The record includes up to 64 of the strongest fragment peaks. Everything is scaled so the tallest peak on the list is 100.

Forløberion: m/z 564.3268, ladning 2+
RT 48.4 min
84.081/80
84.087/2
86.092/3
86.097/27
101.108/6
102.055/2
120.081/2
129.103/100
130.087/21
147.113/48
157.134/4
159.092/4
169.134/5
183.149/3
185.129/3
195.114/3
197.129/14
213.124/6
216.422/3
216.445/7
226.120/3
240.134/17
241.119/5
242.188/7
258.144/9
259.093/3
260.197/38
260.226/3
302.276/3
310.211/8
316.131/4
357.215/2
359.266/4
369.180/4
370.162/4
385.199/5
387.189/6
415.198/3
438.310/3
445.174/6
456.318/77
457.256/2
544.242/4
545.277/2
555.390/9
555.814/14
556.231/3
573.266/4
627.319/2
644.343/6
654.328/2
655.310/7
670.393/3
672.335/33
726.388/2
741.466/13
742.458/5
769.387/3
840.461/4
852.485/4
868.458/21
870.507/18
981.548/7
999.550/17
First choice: KEEWVPVLK [confident]
Modifications: none
Chemical formula: C54H86N12O14
Calculated monoisotopic mass: 1126.6386 Da
Explained intensity: 90%
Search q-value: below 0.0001
Protein match: Ferredoxin component (Esi_0059_0038, D8LQ48)
Residues the ladder does not order: none
Ion assignments:
84.081/80 "imm. K-NH3"
84.087/2 "none"
86.092/3 "none"
86.097/27 "imm. L/I"
101.108/6 "a1"
102.055/2 "imm. E"
120.081/2 "none"
129.103/100 "y1-H2O"
130.087/21 "y1-NH3"
147.113/48 "y1"
157.134/4 "none"
159.092/4 "imm. W"
169.134/5 "VP-CO internal"
183.149/3 "none"
185.129/3 "none"
195.114/3 "none"
197.129/14 "VP internal"
213.124/6 "none"
216.422/3 "none"
216.445/7 "none"
226.120/3 "none"
240.134/17 "b2-H2O"
241.119/5 "b2-NH3"
242.188/7 "y2-H2O"
258.144/9 "b2"
259.093/3 "EE internal"
260.197/38 "y2"
260.226/3 "none"
302.276/3 "none"
310.211/8 "PVL internal"
316.131/4 "EW internal"
357.215/2 "none"
359.266/4 "y3"
369.180/4 "b3-H2O"
370.162/4 "b3-NH3"
385.199/5 "b6²⁺"
387.189/6 "b3"
415.198/3 "EWV internal"
438.310/3 "y4-H2O"
445.174/6 "EEW internal"
456.318/77 "y4"
457.256/2 "none"
544.242/4 "EEWV internal"
545.277/2 "none"
555.390/9 "y5"
555.814/14 "precursor-NH3²⁺"
556.231/3 "none"
573.266/4 "b4"
627.319/2 "none"
644.343/6 "a5"
654.328/2 "b5-H2O"
655.310/7 "b5-NH3"
670.393/3 "none"
672.335/33 "b5"
726.388/2 "none"
741.466/13 "y6"
742.458/5 "none"
769.387/3 "b6"
840.461/4 "a7"
852.485/4 "none"
868.458/21 "b7"
870.507/18 "y7"
981.548/7 "b8"
999.550/17 "y8"

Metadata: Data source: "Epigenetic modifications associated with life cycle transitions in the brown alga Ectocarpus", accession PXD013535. Organism of origin: Ectocarpus siliculosus. The sample: strain: Ec32; material: histones from isolated nuclei; extract: acid-extracted histones, SDS-PAGE gel band, protease digest. The proteins were cleaved with trypsin. Tandem mass spectra were obtained on Q Exactive HF-X by means of HCD fragmentation.